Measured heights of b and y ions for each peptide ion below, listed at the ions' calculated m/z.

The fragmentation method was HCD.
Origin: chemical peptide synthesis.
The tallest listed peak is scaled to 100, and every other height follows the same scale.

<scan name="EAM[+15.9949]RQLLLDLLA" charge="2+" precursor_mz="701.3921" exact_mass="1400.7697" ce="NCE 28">
<m_z>201.087 203.139 316.223 373.187 429.729 431.250 486.271 543.784 600.326 632.282 745.366 858.450 971.534 1086.561 1199.645</m_z>
<intensity>1.0 17.0 2.0 2.0 15.0 2.0 12.0 100.0 30.0 2.0 7.0 13.0 12.0 36.0 29.0</intensity>
<ann>"b2+" "y2+" "y3+" "b6++" "b7++" "y4+" "b8++" "b9++" "b10++" "b5+" "b6+" "b7+" "b8+" "b9+" "b10+"</ann>
</scan>

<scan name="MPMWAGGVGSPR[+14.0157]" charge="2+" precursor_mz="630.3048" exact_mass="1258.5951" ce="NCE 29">
<m_z>189.135 229.101 286.187 360.141 430.241 450.738 516.258 529.309 546.220 564.785 586.331 617.257 643.352 714.389 900.469 1031.509 1128.562</m_z>
<intensity>8.0 23.0 4.0 42.0 15.0 4.0 7.0 9.0 11.0 48.0 16.0 14.0 90.0 100.0 74.0 44.0 9.0</intensity>
<ann>"y1+" "b2+" "y2+" "b3+" "y4+" "y9++" "y10++" "y5+" "b4+" "y11++" "y6+" "b5+" "y7+" "y8+" "y9+" "y10+" "y11+"</ann>
</scan>

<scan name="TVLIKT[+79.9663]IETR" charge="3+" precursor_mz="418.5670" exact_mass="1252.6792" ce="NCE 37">
<m_z>175.119 201.123 276.167 405.209 414.205 518.293</m_z>
<intensity>100.0 28.0 70.0 25.0 11.0 54.0</intensity>
<ann>"y1+" "b2+" "y2+" "y3+" "y6++" "y4+"</ann>
</scan>

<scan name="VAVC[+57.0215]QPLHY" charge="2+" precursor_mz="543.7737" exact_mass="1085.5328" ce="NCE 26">
<m_z>171.113 182.081 270.181 319.140 409.187 430.212 432.224 453.237 458.721 494.239 529.277 558.270 657.336 768.407 817.366 905.466 916.435 987.472</m_z>
<intensity>87.0 18.0 22.0 21.0 37.0 7.0 2.0 4.0 85.0 18.0 75.0 8.0 25.0 2.0 100.0 3.0 73.0 31.0</intensity>
<ann>"b2+" "y1+" "b3+" "y2+" "y6++" "b4+" "y3+" "b8++" "y7++" "y8++" "y4+" "b5+" "y5+" "b7+" "y6+" "b8+" "y7+" "y8+"</ann>
</scan>

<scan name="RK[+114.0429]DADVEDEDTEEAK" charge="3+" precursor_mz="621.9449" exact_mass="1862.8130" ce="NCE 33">
<m_z>147.113 218.150 347.193 350.672 399.246 400.206 464.728 476.235 514.273 522.241 577.283 585.310 692.310 700.337 799.406 821.352 928.448 936.379 1043.475 1065.422 1164.490</m_z>
<intensity>5.0 12.0 10.0 13.0 1.0 8.0 5.0 9.0 7.0 4.0 25.0 9.0 32.0 100.0 36.0 21.0 12.0 59.0 6.0 31.0 2.0</intensity>
<ann>"y1+" "y2+" "y3+" "b5++" "b2+" "b6++" "b7++" "y4+" "b3+" "b8++" "y5+" "b4+" "y6+" "b5+" "b6+" "y7+" "b7+" "y8+" "b8+" "y9+" "y10+"</ann>
</scan>

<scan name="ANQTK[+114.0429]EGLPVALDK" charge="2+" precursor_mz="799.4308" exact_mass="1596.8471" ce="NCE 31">
<m_z>147.113 186.087 262.140 314.146 375.224 415.194 446.261 545.329 592.338 612.323 642.382 642.862 657.331 706.891 726.378 755.466 763.912 786.374 812.488 843.396 941.530 956.480 1053.532 1152.601 1183.668 1223.638 1284.716 1336.722 1412.774</m_z>
<intensity>13.0 10.0 36.0 16.0 24.0 9.0 42.0 3.0 4.0 1.0 100.0 9.0 6.0 6.0 2.0 8.0 5.0 8.0 53.0 3.0 50.0 14.0 1.0 5.0 25.0 3.0 19.0 2.0 2.0</intensity>
<ann>"y1+" "b2+" "y2+" "b3+" "y3+" "b4+" "y4+" "y5+" "y10++" "b11++" "y6+" "y11++" "b5+" "y12++" "b13++" "y7+" "y13++" "b6+" "y8+" "b7+" "y9+" "b8+" "b9+" "b10+" "y10+" "b11+" "y11+" "b12+" "y12+"</ann>
</scan>

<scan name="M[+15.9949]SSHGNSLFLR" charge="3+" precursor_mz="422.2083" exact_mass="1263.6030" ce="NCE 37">
<m_z>175.119 218.139 288.203 435.271 459.166 472.259 516.187 548.355 630.230 635.388 717.262 749.430 806.452</m_z>
<intensity>64.0 2.0 35.0 100.0 2.0 6.0 2.0 14.0 3.0 12.0 3.0 10.0 28.0</intensity>
<ann>"y1+" "y3++" "y2+" "y3+" "b4+" "y8++" "b5+" "y4+" "b6+" "y5+" "b7+" "y6+" "y7+"</ann>
</scan>